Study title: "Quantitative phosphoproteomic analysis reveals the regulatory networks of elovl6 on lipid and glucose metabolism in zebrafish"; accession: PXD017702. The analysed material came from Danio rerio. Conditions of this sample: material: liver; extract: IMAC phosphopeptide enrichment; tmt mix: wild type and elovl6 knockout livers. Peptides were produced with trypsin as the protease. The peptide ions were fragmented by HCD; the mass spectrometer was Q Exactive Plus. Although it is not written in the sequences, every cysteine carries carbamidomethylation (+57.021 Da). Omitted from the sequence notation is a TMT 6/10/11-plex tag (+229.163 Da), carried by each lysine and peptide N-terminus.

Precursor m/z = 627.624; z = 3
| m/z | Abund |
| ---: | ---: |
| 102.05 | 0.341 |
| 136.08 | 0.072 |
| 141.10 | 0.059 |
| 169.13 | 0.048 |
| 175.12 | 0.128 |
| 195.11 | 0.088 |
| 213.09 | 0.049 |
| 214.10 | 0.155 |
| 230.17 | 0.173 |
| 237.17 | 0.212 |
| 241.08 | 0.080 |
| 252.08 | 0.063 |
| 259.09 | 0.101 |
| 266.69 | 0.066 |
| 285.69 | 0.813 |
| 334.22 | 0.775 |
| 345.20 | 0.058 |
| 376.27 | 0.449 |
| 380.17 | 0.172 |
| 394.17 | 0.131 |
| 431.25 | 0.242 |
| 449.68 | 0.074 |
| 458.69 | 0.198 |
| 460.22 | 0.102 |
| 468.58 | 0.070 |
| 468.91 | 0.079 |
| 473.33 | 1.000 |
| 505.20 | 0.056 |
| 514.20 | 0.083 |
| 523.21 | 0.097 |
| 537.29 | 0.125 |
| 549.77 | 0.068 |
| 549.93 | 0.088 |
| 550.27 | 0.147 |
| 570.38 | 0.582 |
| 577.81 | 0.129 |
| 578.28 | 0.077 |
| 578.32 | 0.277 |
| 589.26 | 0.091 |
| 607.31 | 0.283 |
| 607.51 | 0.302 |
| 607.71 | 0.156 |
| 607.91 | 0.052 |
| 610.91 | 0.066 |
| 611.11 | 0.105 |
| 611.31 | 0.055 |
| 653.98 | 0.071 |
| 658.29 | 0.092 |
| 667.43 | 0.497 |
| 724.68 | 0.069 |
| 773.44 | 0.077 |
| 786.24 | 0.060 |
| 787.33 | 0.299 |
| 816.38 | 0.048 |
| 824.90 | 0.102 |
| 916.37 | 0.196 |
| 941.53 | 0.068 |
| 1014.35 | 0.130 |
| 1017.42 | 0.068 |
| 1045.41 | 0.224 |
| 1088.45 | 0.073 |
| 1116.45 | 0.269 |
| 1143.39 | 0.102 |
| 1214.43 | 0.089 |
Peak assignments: 102.05 E immonium, 195.11 internal PP, 230.17 tag ion, 237.17 y2^2, 241.08 internal EE-H2O, 259.09 internal EE, 285.69 y3^2, 334.22 y4^2, 345.20 b1, 376.27 y1, 460.22 b2, 473.33 y2, 570.38 y3, 589.26 b3, 658.29 b4-H3PO4, 667.43 y4, 787.33 b5-H3PO4, 916.37 b6-H3PO4, 1014.35 b6, 1045.41 b7-H3PO4, 1116.45 b8-H3PO4, 1143.39 b7, 1214.43 b8
Peptide call: DDES(ph)EEEAPPPK
Confidence: almost certain, 99%
Next best: none found
Formula: C71[13C]8H124N15[15N]2O33P; Intensity explained: 61%; Backbone bonds with an ion: 9 of 11; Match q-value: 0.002; Source protein: Nucleolin (ncl, F1R6L6); Protein's organism: Danio rerio; Precursor neutral mass: 1879.850 Da; Cleavage: one end was not made by the enzyme